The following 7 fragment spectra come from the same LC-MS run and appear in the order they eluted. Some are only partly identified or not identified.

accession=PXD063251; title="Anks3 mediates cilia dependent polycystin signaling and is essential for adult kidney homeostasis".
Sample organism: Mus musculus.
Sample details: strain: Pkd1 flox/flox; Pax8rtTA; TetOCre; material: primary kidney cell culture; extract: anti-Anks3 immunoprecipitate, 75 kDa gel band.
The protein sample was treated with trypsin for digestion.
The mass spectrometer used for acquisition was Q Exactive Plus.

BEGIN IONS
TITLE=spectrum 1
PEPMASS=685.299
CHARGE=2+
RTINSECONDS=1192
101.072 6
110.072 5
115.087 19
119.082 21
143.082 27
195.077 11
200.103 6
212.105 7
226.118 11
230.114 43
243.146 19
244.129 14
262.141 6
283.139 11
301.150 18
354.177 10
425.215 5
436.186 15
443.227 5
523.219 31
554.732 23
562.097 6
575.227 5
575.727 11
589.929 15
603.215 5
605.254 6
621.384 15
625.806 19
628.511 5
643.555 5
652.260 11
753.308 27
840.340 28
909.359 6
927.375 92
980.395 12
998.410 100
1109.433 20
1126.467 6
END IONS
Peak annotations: 998.410: y_9; 927.375: y_8; 230.114: TQ internal; 523.219: y_4; 840.340: y_7; 753.308: y_6; 143.082: b_2; 554.732: y_10-H2O^2; 1109.433: y_10-NH3; 115.087: a_2; 301.150: ATQ internal; 436.186: y_3; 244.129: b_3; 980.395: y_9-H2O; 226.118: b_3-H2O; 283.139: ATQ-H2O internal; 652.260: y_5; 354.177: b_4-H2O; 212.105: TQ-H2O internal; 101.072: immonium Q; 1126.467: y_10; 262.141: y_2; 909.359: y_8-H2O; 200.103: QA internal; 605.254: y_11-H2O^2; 443.227: b_5; 425.215: b_5-H2O
Suggested sequence: AATQASSTESC(pam)DK
Reliability: 90%
Other candidates: none found
From protein: Lamina-associated polypeptide 2, isoforms alpha/zeta (Tmpo, Q61033); Neutral mass: 1368.583 Da; Stretches of unproven order: D12-K13

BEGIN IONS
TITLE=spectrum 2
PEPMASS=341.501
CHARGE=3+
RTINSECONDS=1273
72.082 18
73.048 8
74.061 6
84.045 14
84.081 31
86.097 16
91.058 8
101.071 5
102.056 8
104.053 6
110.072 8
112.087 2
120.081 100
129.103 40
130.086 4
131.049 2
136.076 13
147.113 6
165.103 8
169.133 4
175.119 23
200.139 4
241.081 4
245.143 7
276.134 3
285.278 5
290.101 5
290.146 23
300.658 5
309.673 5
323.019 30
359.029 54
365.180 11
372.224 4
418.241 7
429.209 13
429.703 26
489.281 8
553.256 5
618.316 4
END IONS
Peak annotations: 120.081: immonium F; 84.081: immonium K-NH3; 429.703: y_7-NH3^2; 290.146: y_2; 175.119: y_1; 84.045: immonium E-H2O; 429.209: y_7-H2O^2; 365.180: y_6-H2O^2; 489.281: y_4; 102.056: immonium E; 245.143: y_4^2; 418.241: y_3; 300.658: y_5-H2O^2; 101.071: immonium Q; 200.139: AK internal; 618.316: y_5; 276.134: b_2; 112.087: immonium R-NH3
Suggested sequence: FQEEAKN(deam)R
Reliability: 99%
Other candidates: none found
From protein: Threonine--tRNA ligase 1, cytoplasmic (Tars1, Q9D0R2); Neutral mass: 1021.481 Da; Stretches of unproven order: F1-Q2

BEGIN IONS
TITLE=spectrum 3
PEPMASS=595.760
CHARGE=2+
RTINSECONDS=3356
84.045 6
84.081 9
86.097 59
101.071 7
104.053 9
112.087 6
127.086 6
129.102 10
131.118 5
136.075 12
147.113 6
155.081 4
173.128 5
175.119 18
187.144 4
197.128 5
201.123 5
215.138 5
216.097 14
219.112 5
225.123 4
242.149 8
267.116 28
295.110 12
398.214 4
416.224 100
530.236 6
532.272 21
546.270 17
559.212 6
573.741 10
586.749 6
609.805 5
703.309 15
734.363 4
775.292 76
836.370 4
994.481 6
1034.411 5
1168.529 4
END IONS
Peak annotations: 416.224: y_4; 775.292: b_6; 86.097: immonium L/I; 267.116: a_2; 175.119: y_1; 136.075: immonium Y; 295.110: b_2; 104.053: immonium M; 112.087: immonium R-NH3; 559.212: b_4; 586.749: parent-H2O^2; 530.236: y_9^2; 398.214: y_4-H2O
Suggested sequence: MYLETDPSGR + a sodium ion in place of a proton (+21.982 Da) (site open)
Reliability: 90%
Other candidates: none found
From protein: Scinderin (Scin, Q60604); Neutral mass: 1189.505 Da

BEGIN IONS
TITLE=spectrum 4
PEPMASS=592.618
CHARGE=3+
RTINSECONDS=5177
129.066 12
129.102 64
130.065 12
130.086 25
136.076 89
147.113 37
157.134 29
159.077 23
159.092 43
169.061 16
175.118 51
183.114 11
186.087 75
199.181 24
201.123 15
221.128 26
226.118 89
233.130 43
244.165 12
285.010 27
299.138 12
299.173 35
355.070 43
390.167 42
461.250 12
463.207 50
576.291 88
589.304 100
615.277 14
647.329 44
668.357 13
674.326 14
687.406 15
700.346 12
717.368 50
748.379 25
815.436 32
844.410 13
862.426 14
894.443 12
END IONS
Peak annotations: 136.076: immonium Y; 576.291: y_4; 175.118: y_1; 463.207: y_3; 647.329: y_5; 390.167: PYE internal; 299.173: AIN internal; 748.379: y_6; 159.077: a_2; 169.061: b_2-H2O; 862.426: y_7; 674.326: y_11-NH3^2; 615.277: PQPYE internal; 844.410: y_7-H2O
Suggested sequence: DAPQPYELNTAINC(pam)R
Reliability: 40%
Other candidates: other (60%)
Neutral mass: 1774.832 Da

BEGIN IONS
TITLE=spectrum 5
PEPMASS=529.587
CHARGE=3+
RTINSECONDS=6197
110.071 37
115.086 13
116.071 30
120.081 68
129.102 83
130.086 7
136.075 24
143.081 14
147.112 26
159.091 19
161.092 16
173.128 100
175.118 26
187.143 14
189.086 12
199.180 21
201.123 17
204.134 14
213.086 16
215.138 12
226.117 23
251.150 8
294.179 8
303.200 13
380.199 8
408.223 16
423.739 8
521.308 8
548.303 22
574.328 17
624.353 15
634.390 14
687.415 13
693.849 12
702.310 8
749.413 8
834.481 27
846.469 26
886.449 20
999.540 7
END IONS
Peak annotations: 129.102: y_1-H2O; 120.081: immonium F; 147.112: y_1; 846.469: y_7; 161.092: a_2; 408.223: y_3; 634.390: y_5; 189.086: b_2; 294.179: y_2; 521.308: y_4; 423.739: y_7^2; 749.413: y_6; 130.086: y_1-NH3
Suggested sequence: STESSM(ox)TPDLLNFK with an M+1 precursor
Reliability: 99%
Other candidates: none found
Neutral mass: 1585.739 Da (M+1 peak); Stretches of unproven order: S1-T2, E3-T7

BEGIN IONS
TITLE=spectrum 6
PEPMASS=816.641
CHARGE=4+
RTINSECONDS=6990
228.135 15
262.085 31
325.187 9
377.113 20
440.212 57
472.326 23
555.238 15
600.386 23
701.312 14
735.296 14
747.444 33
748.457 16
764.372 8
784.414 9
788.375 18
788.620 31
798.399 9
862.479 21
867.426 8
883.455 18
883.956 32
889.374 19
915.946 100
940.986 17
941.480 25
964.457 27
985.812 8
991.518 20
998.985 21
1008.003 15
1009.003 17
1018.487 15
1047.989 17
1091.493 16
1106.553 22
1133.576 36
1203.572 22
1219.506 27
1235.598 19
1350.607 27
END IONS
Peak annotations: 915.946: y_16^2; 747.444: y_6; 788.620: y_28^4 13C; 1350.607: y_11; 472.326: y_4; 600.386: y_5; 1106.553: y_9; 998.985: y_18-H3PO4^2; 862.479: y_7; 991.518: y_8; 1235.598: y_10; 788.375: y_28^4; 1047.989: y_18^2; 1018.487: y_27^3; 867.426: y_15^2
Suggested sequence: LPSVEEAEVSKPS(ph)PPASKDEDEDFQAILR
Reliability: 60%
Other candidates: LPS(ph)VEEAEVSKPSPPASKDEDEDFQAILR (20%); LPSVEEAEVS(ph)KPSPPASKDEDEDFQAILR (5%); other (15%)
From protein: Ladinin-1 (Lad1, P57016); Neutral mass: 3262.535 Da

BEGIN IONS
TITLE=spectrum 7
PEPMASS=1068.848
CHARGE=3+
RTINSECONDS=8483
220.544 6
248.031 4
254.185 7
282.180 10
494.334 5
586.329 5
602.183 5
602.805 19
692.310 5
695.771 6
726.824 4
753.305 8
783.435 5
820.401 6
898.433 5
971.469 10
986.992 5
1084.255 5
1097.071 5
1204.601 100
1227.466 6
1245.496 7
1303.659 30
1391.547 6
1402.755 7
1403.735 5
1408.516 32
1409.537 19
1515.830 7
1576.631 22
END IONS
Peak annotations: 1204.601: y_11; 1408.516: b_11; 1303.659: y_12; 1576.631: b_13; 602.805: y_11^2; 282.180: PAI internal; 1402.755: y_13; 1245.496: b_10; 1515.830: y_14; 1227.466: b_10-H2O; 820.401: y_7; 692.310: y_6; 494.334: PAIIV internal
Suggested sequence: IN(deam)SNYEFC(cam)DTYPAIIVVPTSVKDDDLSK
Reliability: 50%
Other candidates: INSN(deam)YEFC(cam)DTYPAIIVVPTSVKDDDLSK (35%); other (15%)
Neutral mass: 3203.522 Da